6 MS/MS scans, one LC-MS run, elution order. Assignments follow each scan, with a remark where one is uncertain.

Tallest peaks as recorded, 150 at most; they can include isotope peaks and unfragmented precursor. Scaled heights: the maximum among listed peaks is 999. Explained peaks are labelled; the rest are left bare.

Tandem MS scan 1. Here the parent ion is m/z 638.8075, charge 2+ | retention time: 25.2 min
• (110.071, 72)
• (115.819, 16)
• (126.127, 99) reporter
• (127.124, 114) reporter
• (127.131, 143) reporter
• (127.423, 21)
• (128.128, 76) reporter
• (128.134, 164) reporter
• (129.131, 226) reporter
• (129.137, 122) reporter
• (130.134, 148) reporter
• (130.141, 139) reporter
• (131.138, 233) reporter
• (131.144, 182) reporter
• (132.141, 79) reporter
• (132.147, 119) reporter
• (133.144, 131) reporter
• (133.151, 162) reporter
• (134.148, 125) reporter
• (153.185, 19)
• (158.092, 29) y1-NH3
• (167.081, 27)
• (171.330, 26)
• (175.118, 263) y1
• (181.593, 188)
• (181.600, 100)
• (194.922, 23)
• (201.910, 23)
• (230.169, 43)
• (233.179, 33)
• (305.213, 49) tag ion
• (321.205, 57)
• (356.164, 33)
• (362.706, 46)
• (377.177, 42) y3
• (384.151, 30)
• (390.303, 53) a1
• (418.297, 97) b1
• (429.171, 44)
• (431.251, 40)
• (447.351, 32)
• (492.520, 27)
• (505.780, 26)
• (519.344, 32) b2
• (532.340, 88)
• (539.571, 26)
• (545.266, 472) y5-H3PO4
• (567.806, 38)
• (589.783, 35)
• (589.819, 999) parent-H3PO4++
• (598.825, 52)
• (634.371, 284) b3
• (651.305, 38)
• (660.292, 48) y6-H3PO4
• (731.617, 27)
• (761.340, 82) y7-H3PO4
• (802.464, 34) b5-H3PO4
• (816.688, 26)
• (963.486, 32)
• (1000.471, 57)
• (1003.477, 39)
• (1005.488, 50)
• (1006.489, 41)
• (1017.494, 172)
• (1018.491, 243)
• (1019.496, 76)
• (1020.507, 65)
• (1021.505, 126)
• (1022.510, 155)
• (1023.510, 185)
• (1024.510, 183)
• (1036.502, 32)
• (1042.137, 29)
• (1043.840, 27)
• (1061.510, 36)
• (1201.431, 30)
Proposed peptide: (tmtpro)-ITDVS(ph)SDR
Confidence: firm

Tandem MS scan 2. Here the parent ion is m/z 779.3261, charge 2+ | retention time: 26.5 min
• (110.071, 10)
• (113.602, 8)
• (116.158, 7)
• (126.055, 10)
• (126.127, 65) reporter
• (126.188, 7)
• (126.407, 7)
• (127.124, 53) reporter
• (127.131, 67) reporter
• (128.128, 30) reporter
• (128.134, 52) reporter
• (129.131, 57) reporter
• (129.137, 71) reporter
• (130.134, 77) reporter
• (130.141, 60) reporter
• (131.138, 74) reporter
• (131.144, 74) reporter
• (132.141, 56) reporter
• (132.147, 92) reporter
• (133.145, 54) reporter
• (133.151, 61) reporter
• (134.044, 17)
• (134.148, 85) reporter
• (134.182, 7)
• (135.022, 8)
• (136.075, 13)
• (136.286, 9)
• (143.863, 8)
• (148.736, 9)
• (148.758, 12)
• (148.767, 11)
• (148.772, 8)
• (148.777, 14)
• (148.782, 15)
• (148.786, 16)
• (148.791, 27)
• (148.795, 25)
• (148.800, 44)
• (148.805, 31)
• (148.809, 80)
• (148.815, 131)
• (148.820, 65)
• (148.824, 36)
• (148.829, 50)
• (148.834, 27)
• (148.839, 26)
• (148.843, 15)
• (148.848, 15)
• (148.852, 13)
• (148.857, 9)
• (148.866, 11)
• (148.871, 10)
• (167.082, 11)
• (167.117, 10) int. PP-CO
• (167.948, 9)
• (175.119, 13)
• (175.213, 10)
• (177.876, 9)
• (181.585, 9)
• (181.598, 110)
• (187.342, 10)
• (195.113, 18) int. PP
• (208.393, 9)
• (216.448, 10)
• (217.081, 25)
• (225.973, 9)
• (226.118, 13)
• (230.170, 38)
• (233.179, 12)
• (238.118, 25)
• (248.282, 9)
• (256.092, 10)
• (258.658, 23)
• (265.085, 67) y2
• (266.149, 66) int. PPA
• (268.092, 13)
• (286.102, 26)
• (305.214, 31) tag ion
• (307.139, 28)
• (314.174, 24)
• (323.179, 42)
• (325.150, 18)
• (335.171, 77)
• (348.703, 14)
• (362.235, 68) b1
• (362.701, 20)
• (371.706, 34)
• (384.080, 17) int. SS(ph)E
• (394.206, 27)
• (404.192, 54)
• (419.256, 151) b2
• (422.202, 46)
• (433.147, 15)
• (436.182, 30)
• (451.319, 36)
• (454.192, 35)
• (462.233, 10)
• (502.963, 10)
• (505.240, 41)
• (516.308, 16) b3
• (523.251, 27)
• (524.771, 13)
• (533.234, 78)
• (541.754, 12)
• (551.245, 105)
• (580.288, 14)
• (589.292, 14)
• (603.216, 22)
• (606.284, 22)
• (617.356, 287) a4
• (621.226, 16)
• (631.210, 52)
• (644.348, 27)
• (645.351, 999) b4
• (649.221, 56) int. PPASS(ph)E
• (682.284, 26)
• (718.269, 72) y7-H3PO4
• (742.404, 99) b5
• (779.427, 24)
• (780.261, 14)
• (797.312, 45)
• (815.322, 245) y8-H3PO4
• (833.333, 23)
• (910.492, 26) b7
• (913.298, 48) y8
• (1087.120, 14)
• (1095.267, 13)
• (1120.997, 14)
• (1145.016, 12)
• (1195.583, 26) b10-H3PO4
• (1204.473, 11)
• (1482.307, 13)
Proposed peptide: (tmtpro)-GGPEPPASS(ph)EMD
Confidence: tentative
Could also be: (tmtpro)-GGPEPPAS(ph)SEMD, tentative
The site of the modification is ambiguous.

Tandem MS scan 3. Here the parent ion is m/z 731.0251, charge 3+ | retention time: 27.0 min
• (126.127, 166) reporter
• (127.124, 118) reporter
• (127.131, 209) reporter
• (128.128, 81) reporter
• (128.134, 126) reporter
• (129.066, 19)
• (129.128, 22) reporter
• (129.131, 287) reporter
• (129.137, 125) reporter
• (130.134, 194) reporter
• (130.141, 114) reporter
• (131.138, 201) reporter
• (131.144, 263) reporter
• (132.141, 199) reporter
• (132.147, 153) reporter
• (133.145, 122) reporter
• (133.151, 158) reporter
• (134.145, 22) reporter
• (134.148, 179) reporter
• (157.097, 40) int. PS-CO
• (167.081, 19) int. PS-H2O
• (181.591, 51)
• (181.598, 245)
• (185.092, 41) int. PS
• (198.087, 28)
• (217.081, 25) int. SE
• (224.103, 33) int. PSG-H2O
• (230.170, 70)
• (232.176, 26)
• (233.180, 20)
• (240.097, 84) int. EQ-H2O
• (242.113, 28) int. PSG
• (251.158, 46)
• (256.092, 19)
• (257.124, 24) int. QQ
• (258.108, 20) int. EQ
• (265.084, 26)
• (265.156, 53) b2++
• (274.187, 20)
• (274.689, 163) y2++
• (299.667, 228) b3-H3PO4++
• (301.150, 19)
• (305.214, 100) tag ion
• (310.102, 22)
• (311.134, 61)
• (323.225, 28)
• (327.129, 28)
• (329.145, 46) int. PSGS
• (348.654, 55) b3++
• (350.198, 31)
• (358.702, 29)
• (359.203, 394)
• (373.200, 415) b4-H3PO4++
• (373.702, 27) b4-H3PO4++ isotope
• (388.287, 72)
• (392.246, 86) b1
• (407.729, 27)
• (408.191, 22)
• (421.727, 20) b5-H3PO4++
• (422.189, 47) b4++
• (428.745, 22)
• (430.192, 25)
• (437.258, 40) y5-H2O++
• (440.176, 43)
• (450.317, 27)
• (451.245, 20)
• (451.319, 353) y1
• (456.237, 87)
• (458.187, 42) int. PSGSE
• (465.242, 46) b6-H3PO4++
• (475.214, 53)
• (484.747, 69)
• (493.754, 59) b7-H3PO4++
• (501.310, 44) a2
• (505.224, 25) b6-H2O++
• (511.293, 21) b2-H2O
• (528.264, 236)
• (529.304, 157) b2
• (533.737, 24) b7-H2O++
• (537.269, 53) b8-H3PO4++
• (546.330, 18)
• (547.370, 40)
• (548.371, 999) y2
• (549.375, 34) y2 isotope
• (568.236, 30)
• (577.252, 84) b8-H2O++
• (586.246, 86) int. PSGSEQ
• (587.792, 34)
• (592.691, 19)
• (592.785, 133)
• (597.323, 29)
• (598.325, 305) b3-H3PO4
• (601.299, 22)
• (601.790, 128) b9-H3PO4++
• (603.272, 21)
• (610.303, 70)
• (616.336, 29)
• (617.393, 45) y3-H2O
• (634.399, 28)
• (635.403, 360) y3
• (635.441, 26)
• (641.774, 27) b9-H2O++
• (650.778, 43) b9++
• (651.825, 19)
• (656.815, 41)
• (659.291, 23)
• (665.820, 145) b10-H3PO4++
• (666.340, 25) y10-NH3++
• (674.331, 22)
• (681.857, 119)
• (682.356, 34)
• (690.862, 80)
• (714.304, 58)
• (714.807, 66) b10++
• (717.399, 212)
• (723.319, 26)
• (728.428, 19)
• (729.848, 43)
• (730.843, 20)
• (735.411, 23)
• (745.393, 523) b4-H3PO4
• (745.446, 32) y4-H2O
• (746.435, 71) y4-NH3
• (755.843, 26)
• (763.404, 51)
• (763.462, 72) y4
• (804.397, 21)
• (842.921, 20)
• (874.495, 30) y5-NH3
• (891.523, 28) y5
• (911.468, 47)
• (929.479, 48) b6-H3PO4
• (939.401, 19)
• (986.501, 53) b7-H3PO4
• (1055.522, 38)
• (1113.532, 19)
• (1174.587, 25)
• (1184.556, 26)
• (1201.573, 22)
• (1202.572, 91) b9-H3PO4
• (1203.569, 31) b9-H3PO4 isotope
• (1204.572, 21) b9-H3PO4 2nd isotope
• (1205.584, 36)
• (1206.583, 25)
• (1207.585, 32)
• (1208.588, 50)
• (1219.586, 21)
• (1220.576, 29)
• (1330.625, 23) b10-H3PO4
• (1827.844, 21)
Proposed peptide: (tmtpro)-SHS(ph)FPSGSEQQSPK(tmtpro)
Confidence: firm

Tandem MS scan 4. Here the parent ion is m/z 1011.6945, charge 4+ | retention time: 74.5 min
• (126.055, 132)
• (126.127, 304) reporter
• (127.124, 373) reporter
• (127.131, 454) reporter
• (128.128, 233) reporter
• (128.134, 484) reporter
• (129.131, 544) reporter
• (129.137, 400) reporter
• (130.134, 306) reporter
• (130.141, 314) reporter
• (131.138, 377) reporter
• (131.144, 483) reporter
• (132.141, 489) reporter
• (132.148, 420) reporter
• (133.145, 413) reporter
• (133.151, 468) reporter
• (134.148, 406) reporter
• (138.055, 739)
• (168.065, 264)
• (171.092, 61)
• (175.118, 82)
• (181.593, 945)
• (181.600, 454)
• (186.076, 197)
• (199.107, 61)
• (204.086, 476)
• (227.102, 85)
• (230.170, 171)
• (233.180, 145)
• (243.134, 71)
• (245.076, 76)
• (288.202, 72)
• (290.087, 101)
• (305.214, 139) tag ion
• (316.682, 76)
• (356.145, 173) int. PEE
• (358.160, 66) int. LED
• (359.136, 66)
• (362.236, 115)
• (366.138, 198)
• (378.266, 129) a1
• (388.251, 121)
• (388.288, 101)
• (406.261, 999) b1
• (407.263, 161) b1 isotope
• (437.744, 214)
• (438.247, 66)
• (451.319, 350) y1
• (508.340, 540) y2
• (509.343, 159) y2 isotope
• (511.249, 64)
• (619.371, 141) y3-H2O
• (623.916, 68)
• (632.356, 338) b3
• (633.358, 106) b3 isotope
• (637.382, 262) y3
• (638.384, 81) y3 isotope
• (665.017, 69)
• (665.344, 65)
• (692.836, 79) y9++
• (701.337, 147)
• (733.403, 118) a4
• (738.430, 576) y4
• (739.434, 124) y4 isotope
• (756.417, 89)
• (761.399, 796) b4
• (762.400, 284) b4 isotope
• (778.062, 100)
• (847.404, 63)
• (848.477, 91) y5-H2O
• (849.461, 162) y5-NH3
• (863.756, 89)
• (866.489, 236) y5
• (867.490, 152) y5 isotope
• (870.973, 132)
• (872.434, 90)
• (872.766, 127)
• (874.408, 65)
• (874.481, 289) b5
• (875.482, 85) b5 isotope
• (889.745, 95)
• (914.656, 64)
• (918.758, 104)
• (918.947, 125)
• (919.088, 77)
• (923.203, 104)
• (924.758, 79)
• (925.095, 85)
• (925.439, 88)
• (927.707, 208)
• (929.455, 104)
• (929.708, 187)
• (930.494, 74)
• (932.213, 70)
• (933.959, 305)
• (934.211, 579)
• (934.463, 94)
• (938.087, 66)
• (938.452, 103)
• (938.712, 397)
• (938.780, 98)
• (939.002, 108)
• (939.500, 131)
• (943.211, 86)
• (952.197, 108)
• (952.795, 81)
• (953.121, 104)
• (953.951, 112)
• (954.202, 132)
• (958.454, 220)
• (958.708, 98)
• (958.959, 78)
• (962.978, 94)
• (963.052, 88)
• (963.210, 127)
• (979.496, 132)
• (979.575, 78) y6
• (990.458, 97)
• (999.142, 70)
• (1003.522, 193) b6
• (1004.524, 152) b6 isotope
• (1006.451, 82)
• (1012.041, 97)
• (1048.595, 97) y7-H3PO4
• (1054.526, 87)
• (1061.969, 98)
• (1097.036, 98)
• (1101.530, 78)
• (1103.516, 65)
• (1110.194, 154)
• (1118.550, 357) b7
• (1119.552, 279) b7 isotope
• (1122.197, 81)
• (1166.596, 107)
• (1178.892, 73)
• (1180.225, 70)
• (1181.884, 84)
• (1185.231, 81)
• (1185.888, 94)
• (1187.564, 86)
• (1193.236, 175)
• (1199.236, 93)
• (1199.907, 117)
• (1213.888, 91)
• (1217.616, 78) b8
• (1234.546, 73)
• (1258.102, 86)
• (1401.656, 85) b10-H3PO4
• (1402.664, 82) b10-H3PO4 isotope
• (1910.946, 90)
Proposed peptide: (tmtpro)-TPEELEDVS(ph)DLEDDHEVRS(ph)HTS(ph)IQTEGK(tmtpro)
Confidence: tentative
Could also be: (tmtpro)-TPEELEDVS(ph)DLEDDHEVRSHT(ph)S(ph)IQTEGK(tmtpro), speculative; (tmtpro)-TPEELEDVS(ph)DLEDDHEVRS(ph)HT(ph)SIQTEGK(tmtpro), speculative
The site of the modification is ambiguous.

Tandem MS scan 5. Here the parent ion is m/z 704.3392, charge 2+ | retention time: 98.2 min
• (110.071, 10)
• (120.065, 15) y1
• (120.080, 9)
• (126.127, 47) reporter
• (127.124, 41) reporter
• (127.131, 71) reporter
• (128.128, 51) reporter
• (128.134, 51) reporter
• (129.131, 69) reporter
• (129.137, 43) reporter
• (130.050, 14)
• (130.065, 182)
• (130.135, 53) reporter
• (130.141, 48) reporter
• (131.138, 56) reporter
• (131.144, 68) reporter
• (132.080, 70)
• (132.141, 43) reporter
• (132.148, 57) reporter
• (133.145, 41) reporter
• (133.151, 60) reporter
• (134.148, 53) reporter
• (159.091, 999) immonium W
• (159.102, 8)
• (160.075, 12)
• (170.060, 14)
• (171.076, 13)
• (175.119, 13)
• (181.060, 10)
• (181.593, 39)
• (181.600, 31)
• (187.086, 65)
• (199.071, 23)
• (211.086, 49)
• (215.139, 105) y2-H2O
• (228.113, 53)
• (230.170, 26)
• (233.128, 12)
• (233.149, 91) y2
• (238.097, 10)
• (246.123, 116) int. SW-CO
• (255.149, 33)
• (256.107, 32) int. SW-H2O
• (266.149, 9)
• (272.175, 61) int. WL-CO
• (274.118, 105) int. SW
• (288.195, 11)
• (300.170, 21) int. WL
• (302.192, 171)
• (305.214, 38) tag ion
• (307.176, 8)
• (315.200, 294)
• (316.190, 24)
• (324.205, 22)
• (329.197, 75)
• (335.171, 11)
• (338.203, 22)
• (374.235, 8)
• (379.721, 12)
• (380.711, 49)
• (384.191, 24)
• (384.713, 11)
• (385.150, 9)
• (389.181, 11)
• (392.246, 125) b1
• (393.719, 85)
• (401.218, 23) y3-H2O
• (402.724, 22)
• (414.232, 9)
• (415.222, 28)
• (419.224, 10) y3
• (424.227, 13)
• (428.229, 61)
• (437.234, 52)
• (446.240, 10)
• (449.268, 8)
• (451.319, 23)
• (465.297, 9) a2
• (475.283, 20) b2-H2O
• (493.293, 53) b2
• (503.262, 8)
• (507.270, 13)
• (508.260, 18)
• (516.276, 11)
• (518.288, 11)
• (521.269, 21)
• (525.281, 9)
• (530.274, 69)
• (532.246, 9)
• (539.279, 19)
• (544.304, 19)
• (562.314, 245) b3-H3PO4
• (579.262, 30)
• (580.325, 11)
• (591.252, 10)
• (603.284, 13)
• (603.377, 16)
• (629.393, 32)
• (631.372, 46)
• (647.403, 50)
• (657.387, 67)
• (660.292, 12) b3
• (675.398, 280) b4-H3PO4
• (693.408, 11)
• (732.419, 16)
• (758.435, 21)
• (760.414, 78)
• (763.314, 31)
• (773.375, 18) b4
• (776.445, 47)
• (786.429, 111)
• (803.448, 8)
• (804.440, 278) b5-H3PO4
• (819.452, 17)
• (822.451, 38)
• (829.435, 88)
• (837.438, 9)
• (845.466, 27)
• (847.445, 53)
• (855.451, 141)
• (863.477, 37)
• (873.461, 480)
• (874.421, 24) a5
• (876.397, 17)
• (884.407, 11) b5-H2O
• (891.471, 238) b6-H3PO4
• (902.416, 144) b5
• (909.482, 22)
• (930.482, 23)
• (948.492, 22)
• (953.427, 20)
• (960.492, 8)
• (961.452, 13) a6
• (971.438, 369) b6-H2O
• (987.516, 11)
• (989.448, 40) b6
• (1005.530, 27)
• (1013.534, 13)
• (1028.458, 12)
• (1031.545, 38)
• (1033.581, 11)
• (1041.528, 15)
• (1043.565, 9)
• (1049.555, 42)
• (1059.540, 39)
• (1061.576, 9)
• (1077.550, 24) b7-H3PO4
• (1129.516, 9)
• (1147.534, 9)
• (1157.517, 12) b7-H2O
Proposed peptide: (tmtpro)-STS(ph)LESWLT
Confidence: firm

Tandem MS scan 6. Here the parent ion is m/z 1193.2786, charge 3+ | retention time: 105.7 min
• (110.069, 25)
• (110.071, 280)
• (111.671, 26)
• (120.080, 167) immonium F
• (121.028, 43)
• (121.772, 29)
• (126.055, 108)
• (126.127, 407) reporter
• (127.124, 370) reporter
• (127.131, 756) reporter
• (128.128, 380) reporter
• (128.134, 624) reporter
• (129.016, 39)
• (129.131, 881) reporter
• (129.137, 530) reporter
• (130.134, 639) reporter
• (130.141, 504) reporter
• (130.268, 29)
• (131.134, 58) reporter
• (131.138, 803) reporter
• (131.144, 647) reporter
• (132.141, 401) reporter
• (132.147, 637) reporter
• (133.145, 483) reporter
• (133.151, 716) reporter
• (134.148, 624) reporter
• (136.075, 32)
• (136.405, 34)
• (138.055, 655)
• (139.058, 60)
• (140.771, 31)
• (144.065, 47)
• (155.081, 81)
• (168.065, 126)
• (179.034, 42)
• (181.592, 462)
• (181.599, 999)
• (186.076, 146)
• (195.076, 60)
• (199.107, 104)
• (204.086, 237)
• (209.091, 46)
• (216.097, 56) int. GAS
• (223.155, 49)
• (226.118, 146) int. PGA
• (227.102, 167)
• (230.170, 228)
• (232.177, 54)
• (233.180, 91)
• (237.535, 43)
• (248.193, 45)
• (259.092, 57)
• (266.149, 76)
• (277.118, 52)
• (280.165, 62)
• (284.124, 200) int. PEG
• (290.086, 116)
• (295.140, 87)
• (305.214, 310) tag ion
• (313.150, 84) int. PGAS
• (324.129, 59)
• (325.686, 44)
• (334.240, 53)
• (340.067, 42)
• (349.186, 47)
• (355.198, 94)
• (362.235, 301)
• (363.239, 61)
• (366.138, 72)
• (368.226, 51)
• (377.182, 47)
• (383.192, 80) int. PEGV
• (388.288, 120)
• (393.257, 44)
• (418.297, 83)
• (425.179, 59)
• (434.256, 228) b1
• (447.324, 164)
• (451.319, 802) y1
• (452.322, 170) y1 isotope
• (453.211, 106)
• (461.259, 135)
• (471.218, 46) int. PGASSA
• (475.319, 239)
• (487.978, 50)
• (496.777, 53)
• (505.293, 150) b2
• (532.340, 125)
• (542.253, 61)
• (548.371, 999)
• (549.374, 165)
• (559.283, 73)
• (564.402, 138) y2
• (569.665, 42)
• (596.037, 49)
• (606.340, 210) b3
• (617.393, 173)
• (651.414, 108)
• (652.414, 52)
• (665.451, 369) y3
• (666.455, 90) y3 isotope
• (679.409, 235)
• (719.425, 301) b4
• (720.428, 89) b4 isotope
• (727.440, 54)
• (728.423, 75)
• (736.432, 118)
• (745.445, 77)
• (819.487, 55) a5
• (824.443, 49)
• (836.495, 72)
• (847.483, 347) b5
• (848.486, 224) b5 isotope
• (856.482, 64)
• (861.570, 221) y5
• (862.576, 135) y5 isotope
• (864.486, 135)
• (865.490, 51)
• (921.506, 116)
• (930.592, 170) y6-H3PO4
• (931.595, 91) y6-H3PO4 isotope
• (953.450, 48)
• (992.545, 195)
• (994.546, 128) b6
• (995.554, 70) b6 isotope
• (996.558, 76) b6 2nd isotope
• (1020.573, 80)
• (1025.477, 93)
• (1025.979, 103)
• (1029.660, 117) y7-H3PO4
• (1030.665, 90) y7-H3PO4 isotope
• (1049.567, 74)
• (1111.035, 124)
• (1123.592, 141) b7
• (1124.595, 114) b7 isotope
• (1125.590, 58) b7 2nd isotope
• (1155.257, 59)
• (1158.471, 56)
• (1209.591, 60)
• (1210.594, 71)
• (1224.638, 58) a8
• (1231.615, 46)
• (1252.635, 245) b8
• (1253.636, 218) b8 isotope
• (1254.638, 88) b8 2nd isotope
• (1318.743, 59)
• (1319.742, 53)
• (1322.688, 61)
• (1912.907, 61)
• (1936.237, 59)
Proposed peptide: (tmtpro)-EATLQFEEPEGVFPGASSAAQVS(ph)PVTIK(tmtpro)
Confidence: firm

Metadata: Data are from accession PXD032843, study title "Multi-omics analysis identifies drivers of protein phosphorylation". The sample derives from Mus musculus. Protease used: trypsin. MS/MS fragmentation: HCD.